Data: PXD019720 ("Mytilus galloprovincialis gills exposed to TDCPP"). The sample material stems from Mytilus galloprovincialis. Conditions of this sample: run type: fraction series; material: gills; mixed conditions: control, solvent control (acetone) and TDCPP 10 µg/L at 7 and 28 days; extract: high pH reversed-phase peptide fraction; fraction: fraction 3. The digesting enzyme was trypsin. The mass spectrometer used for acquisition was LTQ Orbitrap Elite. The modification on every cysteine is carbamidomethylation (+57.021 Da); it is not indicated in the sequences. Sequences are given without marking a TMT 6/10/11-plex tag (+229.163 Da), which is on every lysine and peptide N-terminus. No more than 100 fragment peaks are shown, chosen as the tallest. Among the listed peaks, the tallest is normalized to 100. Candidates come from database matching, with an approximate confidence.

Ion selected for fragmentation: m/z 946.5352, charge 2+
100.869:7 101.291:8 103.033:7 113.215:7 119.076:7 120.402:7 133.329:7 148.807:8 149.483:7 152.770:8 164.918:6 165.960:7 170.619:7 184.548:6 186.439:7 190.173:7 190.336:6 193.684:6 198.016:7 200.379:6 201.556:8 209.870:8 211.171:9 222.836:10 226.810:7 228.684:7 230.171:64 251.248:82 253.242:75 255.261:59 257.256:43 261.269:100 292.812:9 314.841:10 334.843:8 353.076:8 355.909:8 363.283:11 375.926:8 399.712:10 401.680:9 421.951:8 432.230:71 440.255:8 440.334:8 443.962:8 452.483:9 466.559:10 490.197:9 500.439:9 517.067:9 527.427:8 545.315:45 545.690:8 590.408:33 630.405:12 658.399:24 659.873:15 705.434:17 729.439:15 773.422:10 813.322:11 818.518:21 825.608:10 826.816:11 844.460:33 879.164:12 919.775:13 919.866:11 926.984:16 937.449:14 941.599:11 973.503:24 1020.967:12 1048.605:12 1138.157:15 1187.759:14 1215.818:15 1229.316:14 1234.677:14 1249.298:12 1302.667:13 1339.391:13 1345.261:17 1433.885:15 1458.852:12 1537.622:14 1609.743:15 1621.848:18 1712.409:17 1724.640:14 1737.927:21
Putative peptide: SDLLADETLDTKL
Conf.: 99%
Other candidates: -
Calculated mass: 1891.0556 Da
Matched intensity: 27%
Source protein: 3'(2'),5'-bisphosphate nucleotidase 1 (MGAL_10B044150, A0A8B6HIA5)
Stretches of unproven order: S1-D2, T11-L13
Fragment assignments: 432.23 = b2+ | 230.17 = cleaved tag | 545.32 = b3+ | 844.46 = b6+ | 590.41 = y3+ | 973.50 = b7+ | 658.40 = b4+ | 818.52 = y5+ | 705.43 = y4+ | 729.44 = b5+ | 1234.68 = y9+ | 1302.67 = b10+ | 1048.61 = y7+ | 630.41 = a4+